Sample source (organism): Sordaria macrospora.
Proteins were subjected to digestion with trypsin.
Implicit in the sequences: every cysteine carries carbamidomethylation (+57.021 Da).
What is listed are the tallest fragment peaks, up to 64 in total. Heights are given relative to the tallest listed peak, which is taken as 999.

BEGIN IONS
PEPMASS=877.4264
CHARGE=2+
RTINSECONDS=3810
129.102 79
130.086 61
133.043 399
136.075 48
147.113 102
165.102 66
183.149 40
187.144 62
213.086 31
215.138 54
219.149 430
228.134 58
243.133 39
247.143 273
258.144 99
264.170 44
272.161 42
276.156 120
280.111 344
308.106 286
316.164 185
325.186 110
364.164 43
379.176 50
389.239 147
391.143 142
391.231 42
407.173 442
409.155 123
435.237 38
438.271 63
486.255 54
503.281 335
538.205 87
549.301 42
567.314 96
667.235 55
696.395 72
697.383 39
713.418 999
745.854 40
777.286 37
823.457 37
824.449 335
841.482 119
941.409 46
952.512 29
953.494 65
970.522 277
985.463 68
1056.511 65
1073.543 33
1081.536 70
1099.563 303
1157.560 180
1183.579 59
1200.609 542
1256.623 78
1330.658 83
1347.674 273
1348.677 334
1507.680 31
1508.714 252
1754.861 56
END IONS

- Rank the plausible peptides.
  VFCFTEEQPINLEK
Certainty: 99%

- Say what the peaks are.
  129.10 -> y1-H2O; 130.09 -> y1-NH3; 133.04 -> immonium C(cam); 147.11 -> y1; 215.14 -> LE-CO internal; 219.15 -> a2; 228.13 -> IN internal; 243.13 -> LE internal; 247.14 -> b2; 258.14 -> y2-H2O; 276.16 -> y2; 280.11 -> FC-CO internal; 308.11 -> FC internal; 325.19 -> PIN internal; 379.18 -> a3; 389.24 -> y3; 391.14 -> CFT-H2O internal; 407.17 -> b3; 409.16 -> CFT internal; 438.27 -> PINL internal; 486.26 -> y4-NH3; 503.28 -> y4; 567.31 -> PINLE internal; 696.40 -> y6-NH3; 713.42 -> y6; 745.85 -> y12-NH3 2+; 823.46 -> y7-H2O; 824.45 -> y7-NH3; 841.48 -> y7; 952.51 -> y8-H2O; 953.49 -> y8-NH3; 970.52 -> y8; 1099.56 -> y9; 1183.58 -> y10-NH3; 1200.61 -> y10; 1330.66 -> y11-NH3; 1347.67 -> y11; 1348.68 -> y11 iso1